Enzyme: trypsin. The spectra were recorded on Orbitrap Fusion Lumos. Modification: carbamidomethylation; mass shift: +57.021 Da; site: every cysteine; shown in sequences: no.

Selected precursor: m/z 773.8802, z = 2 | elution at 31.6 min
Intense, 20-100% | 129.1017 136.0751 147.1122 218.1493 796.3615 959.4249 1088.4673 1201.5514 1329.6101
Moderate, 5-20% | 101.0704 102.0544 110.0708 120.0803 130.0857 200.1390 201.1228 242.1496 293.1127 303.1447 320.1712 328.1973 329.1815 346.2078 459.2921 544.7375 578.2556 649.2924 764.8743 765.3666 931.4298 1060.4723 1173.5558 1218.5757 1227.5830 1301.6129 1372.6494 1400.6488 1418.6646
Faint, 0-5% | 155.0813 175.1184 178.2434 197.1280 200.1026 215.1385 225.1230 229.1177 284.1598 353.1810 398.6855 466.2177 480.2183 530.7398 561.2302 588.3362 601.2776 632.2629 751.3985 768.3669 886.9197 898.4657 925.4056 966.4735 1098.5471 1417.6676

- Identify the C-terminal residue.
  The residue is lysine (K).

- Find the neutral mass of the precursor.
  Neutral mass = 2 × (m/z − 1.00728) = 1545.746 Da.

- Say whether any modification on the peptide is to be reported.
  No, nothing to report.

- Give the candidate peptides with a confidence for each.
  YREEAFYELQAK (prob. 99%)

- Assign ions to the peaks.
  1088.4673 b8; 1201.5514 b9; 218.1493 y2; 796.3615 b6; 129.1017 y1-H2O; 1329.6101 b10; 959.4249 b7; 136.0751 imm. Y; 147.1122 y1; 329.1815 y3-NH3; 1173.5558 a9; 1060.4723 a8; 765.3666 precursor-NH3 2+; 459.2921 y4; 1301.6129 a10; 130.0857 y1-NH3; 1372.6494 a11; 101.0704 imm. Q; 544.7375 b8 2+; 328.1973 y3-H2O; 1400.6488 b11; 578.2556 b4; 346.2078 y3; 303.1447 b2-NH3; 649.2924 b5; 931.4298 a7; 200.1390 y2-H2O; 120.0803 imm. F; 102.0544 imm. E; 293.1127 YE internal; 242.1496 LQ internal; 1227.5830 y10; 201.1228 y2-NH3; 764.8743 precursor-H2O 2+; 320.1712 b2; 480.2183 b7 2+; 601.2776 b9 2+; 200.1026 QA internal; 751.3985 y6; 398.6855 b6 2+; 768.3669 a6; 632.2629 b5-NH3; 588.3362 y5; 898.4657 y7; 561.2302 b4-NH3; 1098.5471 y9

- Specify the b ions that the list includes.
  b2, b4, b5, b6, b7, b8, b9, b10 and b11.